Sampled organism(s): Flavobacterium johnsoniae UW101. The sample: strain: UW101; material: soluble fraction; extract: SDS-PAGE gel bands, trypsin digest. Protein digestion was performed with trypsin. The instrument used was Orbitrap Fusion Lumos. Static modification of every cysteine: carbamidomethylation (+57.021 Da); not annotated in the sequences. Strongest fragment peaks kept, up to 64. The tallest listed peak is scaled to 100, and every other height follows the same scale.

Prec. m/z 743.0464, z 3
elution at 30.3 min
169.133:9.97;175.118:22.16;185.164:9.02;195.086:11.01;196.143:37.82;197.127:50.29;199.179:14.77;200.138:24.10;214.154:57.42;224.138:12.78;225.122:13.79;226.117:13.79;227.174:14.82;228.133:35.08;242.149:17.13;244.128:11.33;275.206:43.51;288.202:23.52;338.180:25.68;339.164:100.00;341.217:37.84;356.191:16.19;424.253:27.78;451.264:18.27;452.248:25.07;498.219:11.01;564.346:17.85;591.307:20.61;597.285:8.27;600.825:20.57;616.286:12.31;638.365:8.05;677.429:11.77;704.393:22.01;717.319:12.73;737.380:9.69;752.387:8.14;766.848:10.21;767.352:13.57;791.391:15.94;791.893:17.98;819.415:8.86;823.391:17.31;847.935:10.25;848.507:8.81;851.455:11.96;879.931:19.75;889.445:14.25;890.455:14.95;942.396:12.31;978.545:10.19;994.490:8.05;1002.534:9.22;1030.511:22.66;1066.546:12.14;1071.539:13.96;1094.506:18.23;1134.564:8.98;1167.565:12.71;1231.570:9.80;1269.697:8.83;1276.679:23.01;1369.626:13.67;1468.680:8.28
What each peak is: 275.206 y2+, 591.307 y5+, 704.393 y6+, 819.415 y7+, 890.455 y8+, 1094.506 y10+, 1231.570 y11+, 616.286 y11++, 717.319 y13++, 766.848 y14++, 823.391 y15++, 879.931 y16++, 242.149 b2+, 356.191 b3+, 244.128 y4-NH3++, 1030.511 y10-CH4SO+, 1167.565 y11-CH4SO+, 1369.626 y13-CH4SO+, 791.391 y15-CH4SO++, 847.935 y16-CH4SO++, 224.138 b2-H2O+, 225.122 b2-NH3+, 338.180 b3-H2O+, 339.164 b3-NH3+, 451.264 b4-H2O+, 452.248 b4-NH3+, 564.346 b5-H2O+, 677.429 b6-H2O+, 978.545 b9-H2O+, 214.154 a2+, 737.380 parent-NH3+++, 195.086 internal HG, 199.179 internal LI-CO, 200.138 internal IN-CO, 227.174 internal LI, 228.133 internal IN, 341.217 internal INL, 767.352 y14++ 13C, 791.893 y15-CH4SO++ 13C
Suggested sequence: QINLIIVSDHGM[+15.9949]ADISNDKK
Posterior probability: 99%
Competing matches: none
Modifications: oxidation on M12
Formula: C94H159N27O33S
Calculated monoisotopic mass: 2226.1314 Da
Source protein: Phosphodiesterase I (Fjoh_1841, A5FIV0)
Location: 229-248
Taxon: Flavobacterium johnsoniae
Residues whose order the peaks leave open: Q1-I2, S8-D9, G11-M12, S16-D18